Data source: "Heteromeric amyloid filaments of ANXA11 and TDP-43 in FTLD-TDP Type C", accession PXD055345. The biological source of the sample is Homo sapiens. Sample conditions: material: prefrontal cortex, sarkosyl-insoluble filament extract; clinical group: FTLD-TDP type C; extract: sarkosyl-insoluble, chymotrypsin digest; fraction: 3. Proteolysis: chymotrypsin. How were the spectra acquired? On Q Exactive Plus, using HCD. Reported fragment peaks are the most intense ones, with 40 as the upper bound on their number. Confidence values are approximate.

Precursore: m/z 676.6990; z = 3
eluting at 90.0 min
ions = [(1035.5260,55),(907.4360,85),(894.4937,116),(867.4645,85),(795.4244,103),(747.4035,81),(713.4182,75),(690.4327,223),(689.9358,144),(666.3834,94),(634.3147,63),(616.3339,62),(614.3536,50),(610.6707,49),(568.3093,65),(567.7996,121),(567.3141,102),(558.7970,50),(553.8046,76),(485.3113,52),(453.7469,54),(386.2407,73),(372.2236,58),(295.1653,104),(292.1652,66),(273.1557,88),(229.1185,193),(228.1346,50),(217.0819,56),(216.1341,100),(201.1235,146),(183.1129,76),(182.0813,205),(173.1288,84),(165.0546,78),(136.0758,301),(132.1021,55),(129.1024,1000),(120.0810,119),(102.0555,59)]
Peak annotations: 182.0813 = y1+, 295.1653 = y2+, 567.3141 = y5+, 666.3834 = y6+, 795.4244 = y7+, 894.4937 = y8+, 229.1185 = b2+, 634.3147 = b5+, 747.4035 = b6+, 907.4360 = b7+, 1035.5260 = b8+, 567.7996 = b9++, 867.4645 = b15++, 558.7970 = b9-H2O++, 201.1235 = a2+, 216.1341 = internal SK, 228.1346 = internal NI, 273.1557 = internal GSK, 292.1652 = internal YK, 372.2236 = internal VGSK, 386.2407 = internal GSKI, 102.0555 = E immonium, 136.0758 = Y immonium
Potential peptides:
  LDYKNIC(cam)KVVEVGSKIY, probability 99%
Modified residues: carbamidomethylation on C7
Molecular formula: C92H150N22O27S
Mass error: -0.5 ppm
Explained intensity: 51%
Backbone bonds with an ion: 11 of 16
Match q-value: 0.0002
Species: Homo sapiens